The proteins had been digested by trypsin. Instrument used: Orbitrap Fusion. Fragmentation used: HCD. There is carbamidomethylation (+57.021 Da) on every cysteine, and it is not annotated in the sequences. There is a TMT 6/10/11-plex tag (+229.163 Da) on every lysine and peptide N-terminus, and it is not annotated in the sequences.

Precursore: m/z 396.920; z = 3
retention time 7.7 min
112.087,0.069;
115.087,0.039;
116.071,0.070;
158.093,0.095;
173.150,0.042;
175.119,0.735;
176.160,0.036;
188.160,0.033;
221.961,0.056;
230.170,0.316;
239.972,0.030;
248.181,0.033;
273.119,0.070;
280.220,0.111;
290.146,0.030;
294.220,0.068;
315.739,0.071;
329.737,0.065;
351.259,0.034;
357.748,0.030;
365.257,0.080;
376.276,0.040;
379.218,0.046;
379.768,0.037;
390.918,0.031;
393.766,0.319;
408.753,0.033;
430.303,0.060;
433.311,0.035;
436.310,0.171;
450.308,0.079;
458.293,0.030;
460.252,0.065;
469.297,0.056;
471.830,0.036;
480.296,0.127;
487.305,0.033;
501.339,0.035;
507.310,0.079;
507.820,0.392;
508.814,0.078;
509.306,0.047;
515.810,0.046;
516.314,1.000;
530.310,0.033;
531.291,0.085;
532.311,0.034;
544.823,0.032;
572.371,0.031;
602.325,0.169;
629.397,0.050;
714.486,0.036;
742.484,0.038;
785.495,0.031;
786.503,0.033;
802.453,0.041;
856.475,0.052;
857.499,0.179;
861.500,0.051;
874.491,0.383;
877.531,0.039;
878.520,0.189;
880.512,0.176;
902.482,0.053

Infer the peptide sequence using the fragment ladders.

At charge 3+, a precursor m/z of 396.920 gives a neutral mass of 1187.738 Da.

y-ion ladder, read starting at the C-terminus, from H2O plus a proton (19.018):
y1 175.119: +156.101 = R
y2 290.146: +115.027 = D
y4 460.252: +170.106 = a gap that could be A + V, or G + L/I
y5 531.291: +71.039 = A
y6 602.325: +71.034 = A
Delta (MH+ - last y): 586.42 = K(+229.16) with the terminal +229.16

Putting the steps together: KAA[170.106]DR. This is not a full sequence.

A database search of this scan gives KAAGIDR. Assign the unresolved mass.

GI weighs 170.106, for the gap of 170.106.
Whole peptide: calculated 1187.739 Da, measured 1187.738.

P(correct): 99%
Peaks accounted for:
imm R-NH3	112.087
y1-NH3	158.093
y1	175.119
intact tag	230.170
y2-NH3	273.119
y2	290.146
b1^2+	294.220
b2^2+	329.737
b3^2+	365.257
p-H2O^3+	390.918
b4^2+	393.766
b5^2+	450.308
y4	460.252
b6^2+	507.820
y5	531.291
y6	602.325